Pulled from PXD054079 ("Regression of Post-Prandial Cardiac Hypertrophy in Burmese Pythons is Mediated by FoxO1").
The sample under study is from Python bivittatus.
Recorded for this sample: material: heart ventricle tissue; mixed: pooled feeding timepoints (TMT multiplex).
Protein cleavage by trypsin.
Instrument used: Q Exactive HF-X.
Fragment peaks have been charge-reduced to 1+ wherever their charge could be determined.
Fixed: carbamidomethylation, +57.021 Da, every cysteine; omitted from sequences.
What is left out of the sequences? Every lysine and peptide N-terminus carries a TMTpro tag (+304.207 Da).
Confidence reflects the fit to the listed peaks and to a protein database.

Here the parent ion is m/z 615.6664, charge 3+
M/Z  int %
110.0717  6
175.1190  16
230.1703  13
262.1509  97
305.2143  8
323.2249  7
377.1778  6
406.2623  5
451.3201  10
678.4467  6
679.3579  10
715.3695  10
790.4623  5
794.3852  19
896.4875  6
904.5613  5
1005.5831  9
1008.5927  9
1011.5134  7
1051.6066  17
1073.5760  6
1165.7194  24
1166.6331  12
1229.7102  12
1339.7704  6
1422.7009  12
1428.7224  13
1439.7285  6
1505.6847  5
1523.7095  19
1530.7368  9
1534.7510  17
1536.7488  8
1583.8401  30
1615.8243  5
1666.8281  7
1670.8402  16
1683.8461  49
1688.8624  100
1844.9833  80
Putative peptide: TTGDDIKEDSR (firm, 99%)
Monoisotopic mass: 1843.9773 Da
Backbone bonds with an ion: 7 of 10
Source protein: Monocarboxylate transporter 1 (SLC16A1, A0A9F2QXL6)
Residues: 487-497
Organism: Python bivittatus
Precursor neutral mass: 1843.977 Da
Peak assignments:
175.1190,y1
262.1509,y2
377.1778,y3
1051.6066,y6
1166.6331,y7
1439.7285,y10
406.2623,b1
679.3579,b4
794.3852,b5
1339.7704,b7
1583.8401,b9
1422.7009,y10-NH3
1844.9833,p
790.4623,int. DIKE
305.2143,cleaved tag